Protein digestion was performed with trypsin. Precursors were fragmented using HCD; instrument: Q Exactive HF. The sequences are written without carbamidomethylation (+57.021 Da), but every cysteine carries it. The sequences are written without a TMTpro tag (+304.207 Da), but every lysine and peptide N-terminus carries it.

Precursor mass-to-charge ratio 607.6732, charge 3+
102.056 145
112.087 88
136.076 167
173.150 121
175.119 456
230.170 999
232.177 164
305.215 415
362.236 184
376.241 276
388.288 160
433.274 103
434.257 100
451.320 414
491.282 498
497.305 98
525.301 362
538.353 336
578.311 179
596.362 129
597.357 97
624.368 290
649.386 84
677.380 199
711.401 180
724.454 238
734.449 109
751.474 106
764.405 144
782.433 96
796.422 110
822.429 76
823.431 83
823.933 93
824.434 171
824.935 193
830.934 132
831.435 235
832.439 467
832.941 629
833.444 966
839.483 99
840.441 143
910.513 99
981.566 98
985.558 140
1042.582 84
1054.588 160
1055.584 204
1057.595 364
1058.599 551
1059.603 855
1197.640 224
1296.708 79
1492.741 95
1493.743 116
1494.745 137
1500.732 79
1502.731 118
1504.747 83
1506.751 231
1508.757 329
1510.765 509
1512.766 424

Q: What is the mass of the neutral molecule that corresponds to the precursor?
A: 1819.998 Da, where the mass equals 3 times (m/z − 1.00728).

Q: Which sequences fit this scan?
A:
#1 GYVSETESGKR [99%]

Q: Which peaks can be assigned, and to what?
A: imm(E) (102.06) | imm(R-NH3) (112.09) | imm(Y) (136.08) | y1 (175.12) | tag ion (305.22) | b1 (362.24) | y4^2+ (376.24) | y6^2+ (491.28) | a2 (497.31) | b2 (525.30) | b3 (624.37) | b4 (711.40) | y4-NH3 (734.45) | y4 (751.47) | b5-H2O (822.43) | b5 (840.44) | y6 (981.57) | y8 (1197.64) | y9 (1296.71)

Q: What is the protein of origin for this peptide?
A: Protochlorophyllide reductase B, chloroplastic (PORB, P21218), residues 337 to 347.